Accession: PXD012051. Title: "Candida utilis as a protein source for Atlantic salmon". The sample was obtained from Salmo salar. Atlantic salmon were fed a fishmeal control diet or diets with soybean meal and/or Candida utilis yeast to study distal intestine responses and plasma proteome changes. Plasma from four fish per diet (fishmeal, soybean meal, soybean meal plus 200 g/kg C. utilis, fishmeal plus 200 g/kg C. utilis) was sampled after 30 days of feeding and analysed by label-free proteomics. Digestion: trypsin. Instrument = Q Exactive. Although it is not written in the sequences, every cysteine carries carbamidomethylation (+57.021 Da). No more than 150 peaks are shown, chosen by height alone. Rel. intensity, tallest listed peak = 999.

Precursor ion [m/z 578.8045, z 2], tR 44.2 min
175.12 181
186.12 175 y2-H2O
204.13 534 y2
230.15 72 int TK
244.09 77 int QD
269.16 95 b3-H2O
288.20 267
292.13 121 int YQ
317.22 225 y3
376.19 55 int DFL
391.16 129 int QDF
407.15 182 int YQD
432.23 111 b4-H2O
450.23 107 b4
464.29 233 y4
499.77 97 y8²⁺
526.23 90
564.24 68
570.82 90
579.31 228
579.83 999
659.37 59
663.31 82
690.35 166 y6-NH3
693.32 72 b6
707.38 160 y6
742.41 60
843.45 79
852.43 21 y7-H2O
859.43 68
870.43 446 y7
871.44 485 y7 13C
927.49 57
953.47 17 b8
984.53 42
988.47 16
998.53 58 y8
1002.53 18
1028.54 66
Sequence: GTKYQDFLGK [0.99]
Elemental formula: C53H81N13O16 | Calculated mass: 1155.5924 Da | Measured neutral mass: 1155.594 Da | Order taken from the database: G1-T2, Q5-D6, G9-K10